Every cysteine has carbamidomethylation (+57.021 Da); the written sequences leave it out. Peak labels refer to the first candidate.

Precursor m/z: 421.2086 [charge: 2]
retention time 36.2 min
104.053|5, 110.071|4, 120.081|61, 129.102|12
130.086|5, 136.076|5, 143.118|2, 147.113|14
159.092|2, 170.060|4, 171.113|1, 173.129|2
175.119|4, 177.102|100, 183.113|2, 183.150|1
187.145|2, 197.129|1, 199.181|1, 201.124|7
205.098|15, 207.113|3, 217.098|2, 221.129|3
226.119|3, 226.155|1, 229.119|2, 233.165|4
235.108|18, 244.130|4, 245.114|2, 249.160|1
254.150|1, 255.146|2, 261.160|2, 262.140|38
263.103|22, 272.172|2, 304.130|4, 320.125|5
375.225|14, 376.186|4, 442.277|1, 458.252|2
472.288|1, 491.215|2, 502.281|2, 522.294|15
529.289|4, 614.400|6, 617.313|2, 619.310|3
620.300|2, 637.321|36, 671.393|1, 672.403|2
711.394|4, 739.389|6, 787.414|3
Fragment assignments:
120.081: immonium F
129.102: y1-H2O
130.086: y1-NH3
147.113: y1
177.102: a2
201.124: int. ID-CO
205.098: b2
229.119: int. ID
233.165: int. FI-CO
235.108: int. FD-CO
244.130: y2-H2O
245.114: y2-NH3
261.160: int. FI
262.140: y2
263.103: int. FD
320.125: b3
375.225: y3
376.186: int. DFI
491.215: int. DFID
522.294: y4
619.310: y5-H2O
620.300: y5-NH3
637.321: y5
Sequence: GFDFIDK (95%)
Modified residues: none
Molecular formula: C40H56N8O12
Calculated mass: 840.4018 Da
Error: +1.0 ppm
Explained intensity: 81%
Residues the ladder does not order: G1-F2

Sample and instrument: Biological source: Arabidopsis thaliana. Sample details: material: whole seedlings; time: 11 days old. The protein sample was treated with trypsin for digestion. Instrument used: Orbitrap Fusion Lumos. Fragmentation used: HCD.